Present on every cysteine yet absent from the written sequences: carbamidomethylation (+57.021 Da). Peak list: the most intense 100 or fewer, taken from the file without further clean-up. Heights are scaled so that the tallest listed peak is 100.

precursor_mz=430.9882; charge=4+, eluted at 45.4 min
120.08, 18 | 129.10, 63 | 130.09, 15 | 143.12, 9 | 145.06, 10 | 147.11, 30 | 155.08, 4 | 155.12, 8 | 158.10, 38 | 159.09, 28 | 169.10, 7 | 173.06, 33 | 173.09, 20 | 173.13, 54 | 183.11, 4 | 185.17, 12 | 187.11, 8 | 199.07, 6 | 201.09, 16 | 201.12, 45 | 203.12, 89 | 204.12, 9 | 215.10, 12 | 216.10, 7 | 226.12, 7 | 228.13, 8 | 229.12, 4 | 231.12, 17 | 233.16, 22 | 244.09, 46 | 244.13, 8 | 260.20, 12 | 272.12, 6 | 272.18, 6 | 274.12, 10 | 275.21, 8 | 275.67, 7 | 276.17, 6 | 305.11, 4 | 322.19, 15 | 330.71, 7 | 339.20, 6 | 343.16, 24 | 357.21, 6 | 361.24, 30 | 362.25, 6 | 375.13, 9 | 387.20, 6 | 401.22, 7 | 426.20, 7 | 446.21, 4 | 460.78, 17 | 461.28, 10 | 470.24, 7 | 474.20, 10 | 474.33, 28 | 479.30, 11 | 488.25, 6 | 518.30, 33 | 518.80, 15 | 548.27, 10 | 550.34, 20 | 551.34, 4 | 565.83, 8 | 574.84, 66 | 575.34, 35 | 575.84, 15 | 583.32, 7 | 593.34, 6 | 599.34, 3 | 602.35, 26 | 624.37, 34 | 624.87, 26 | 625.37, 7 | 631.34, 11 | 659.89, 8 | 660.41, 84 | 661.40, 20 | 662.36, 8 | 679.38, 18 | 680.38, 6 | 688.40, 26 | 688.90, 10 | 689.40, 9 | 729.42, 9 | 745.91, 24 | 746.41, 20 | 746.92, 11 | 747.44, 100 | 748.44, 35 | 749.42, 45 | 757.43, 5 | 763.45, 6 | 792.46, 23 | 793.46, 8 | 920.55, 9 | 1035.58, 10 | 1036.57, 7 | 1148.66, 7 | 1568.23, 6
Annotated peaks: immonium F at 120.08, y1-H2O at 129.10, y1-NH3 at 130.09, y1 at 147.11, a2 at 203.12, a2 isotope at 204.12, int GAV at 228.13, b2 at 231.12, int DGA at 244.09, int VDG at 272.12, y2 at 275.21, y5 2+ at 275.67, int VDGA at 343.16, int LDK at 357.21, a5 at 446.21, y8 2+ at 460.78, y8 2+ isotope at 461.28, b5 at 474.20, y4 at 479.30, y9 2+ at 518.30, y9 2+ isotope at 518.80, y5 at 550.34, y5 isotope at 551.34, y10-H2O 2+ at 565.83, y10 2+ at 574.84, y10 2+ isotope at 575.34, y10 2+ 2nd isotope at 575.84, y11 2+ at 624.37, y11 2+ isotope at 624.87, y11 2+ 2nd isotope at 625.37, y12 2+ at 659.89, y6-NH3 at 662.36, y6 at 679.38, y6 isotope at 680.38, y13 2+ at 688.40, y13 2+ isotope at 688.90, y13 2+ 2nd isotope at 689.40, y14 2+ at 745.91, y14 2+ isotope at 746.41, y14 2+ 2nd isotope at 746.92, y7 at 792.46, y7 isotope at 793.46, y8 at 920.55, y9 at 1035.58, y10 at 1148.66
Peptide: MVDGAVLDKLEAGFKK (99%)
Mods: none; Precursor error: +0.4 ppm; Intensity explained: 49%; Cleavages seen: 13 of 15; Protein: arginine kinase (PSYICH_LOCUS4145, A0A9P0CNS8); Protein positions: 1-16; Organism: Psylliodes chrysocephalus; Observed mass: 1719.924 Da

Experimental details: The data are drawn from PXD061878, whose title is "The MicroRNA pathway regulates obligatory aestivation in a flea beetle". Species sampled: Psylliodes chrysocephalus. Experimental condition: material: whole body, adult females (pool of 4). The proteins had been digested by trypsin. MS/MS on Q Exactive, fragmentation by HCD.